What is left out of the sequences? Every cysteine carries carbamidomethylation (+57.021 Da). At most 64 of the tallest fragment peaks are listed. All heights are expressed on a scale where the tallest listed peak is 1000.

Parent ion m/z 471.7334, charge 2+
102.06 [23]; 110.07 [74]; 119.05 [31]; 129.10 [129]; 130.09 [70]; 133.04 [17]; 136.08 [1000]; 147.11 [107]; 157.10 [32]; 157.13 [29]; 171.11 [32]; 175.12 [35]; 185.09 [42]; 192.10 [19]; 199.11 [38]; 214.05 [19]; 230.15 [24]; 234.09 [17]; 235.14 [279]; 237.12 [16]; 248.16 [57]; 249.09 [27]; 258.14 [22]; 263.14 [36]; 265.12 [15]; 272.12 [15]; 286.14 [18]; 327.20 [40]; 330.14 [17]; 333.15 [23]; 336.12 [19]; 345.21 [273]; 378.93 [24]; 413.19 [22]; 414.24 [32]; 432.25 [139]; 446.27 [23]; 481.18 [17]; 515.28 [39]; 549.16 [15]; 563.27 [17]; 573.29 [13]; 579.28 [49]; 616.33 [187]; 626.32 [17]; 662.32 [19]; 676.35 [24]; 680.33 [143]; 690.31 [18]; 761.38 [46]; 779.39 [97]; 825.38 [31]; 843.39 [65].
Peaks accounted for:
- 136.08: Imm-Y
- 235.14: a(2)
- 345.21: y(3)
- 616.33: y(6)-CH4SO
- 680.33: y(6)
- 432.25: y(4)
- 129.10: y(1)-H2O
- 147.11: y(1)
- 779.39: y(7)-CH4SO
- 130.09: y(1)-NH3
- 843.39: y(7)
- 248.16: y(2)
- 579.28: y(5)
- 185.09: internal SP
- 327.20: y(3)-H2O
- 515.28: y(5)-CH4SO
- 199.11: internal PT
- 263.14: b(2)
- 157.10: internal SP-CO
- 171.11: internal PT-CO
- 414.24: y(4)-H2O
- 825.38: y(7)-H2O
- 249.09: internal TM[+15.9949]
- 230.15: y(2)-H2O
- 413.19: y(7)-H2O++
- 336.12: internal TM[+15.9949]S
- 662.32: y(6)-H2O
- 286.14: internal SPT
- 237.12: internal YT-CO
- 265.12: internal YT
Possible peptides:
- VYTM[+15.9949]SPTK [almost certain]
Elemental formula: C41H67N9O14S
Theoretical neutral mass: 941.4528 Da
Bond coverage: 7 of 7
Precursor neutral mass: 941.452 Da
Cleavage: one end was not made by the enzyme
Order not fixed by the main ion series: none

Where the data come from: Source species: Rattus norvegicus. Sample details: method: nanoLC-MS/MS, data-dependent acquisition, label-free. Protein digestion was performed with trypsin.